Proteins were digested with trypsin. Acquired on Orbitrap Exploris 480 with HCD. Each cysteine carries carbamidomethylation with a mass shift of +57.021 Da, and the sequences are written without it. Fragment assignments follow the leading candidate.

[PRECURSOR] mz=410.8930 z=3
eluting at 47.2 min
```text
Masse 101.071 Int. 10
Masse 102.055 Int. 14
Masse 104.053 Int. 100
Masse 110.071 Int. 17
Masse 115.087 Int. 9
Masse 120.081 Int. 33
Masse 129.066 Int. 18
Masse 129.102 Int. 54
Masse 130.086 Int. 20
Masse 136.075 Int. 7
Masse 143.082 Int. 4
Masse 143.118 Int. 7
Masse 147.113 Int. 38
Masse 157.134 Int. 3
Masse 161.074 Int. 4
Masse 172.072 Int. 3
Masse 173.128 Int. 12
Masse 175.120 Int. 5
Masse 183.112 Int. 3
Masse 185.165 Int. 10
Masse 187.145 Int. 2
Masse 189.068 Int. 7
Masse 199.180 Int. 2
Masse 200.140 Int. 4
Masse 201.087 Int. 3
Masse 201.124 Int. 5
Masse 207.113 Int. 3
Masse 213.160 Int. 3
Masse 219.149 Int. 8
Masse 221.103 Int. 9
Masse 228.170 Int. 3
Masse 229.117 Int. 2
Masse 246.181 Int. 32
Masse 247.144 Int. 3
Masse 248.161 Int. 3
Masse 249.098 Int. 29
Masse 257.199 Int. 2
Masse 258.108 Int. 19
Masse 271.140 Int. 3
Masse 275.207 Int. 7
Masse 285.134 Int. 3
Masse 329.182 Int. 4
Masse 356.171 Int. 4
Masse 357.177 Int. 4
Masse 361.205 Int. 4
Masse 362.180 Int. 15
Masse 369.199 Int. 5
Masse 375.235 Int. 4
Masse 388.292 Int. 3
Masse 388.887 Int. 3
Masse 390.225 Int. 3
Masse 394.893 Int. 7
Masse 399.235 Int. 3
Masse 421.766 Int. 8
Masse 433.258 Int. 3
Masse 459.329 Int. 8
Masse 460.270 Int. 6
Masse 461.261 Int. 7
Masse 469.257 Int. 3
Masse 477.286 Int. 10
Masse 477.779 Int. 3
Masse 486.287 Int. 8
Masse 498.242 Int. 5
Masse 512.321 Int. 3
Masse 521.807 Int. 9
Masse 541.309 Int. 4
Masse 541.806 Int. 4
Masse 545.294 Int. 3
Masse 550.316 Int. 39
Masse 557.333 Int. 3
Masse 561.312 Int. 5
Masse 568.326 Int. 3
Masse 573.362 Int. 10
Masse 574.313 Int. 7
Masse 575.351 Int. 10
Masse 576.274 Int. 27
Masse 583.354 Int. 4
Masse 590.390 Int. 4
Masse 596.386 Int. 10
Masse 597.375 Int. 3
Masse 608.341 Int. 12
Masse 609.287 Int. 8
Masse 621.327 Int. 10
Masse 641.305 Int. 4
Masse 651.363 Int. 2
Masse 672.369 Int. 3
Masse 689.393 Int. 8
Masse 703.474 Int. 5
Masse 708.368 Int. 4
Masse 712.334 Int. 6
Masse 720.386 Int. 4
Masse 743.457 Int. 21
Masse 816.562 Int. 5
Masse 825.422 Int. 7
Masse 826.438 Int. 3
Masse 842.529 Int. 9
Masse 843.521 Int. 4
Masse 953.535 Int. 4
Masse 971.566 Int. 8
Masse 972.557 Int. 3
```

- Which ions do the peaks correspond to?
  147.113 = y1 | 275.207 = y2 | 388.292 = y3 | 459.329 = y4 | 596.386 = y5 | 743.457 = y6 | 842.529 = y7 | 421.766 = y7++ | 971.566 = y8 | 486.287 = y8++ | 521.807 = y9++ | 550.316 = y10++ | 189.068 = b2 | 129.102 = y1-H2O | 130.086 = y1-NH3 | 257.199 = y2-H2O | 477.286 = y8-H2O++ | 541.309 = y10-H2O++ | 541.806 = y10-NH3++ | 161.074 = a2 | 101.071 = int(GA-CO) | 129.066 = int(GA) | 201.087 = int(AE) | 201.124 = int(EV-CO) | 219.149 = int(VF-CO) | 229.117 = int(EV) | 247.144 = int(VF) | 258.108 = int(GAE) | 285.134 = int(FH) | 356.171 = int(FHA) | 357.177 = int(GAEV) | 469.257 = int(FHAL) | 102.055 = imm(E) | 104.053 = imm(M) | 110.071 = imm(H) | 120.081 = imm(F)

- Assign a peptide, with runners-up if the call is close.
  MGAEVFHALKK 99%
Probable co-eluting peptide: RLELAFEGHR, 3+, precursor 409.89. Ions: 175.120 = y1 | 369.199 = y3 | 399.235 = b3 | 498.242 = y4 | 512.321 = b4 | 583.354 = b5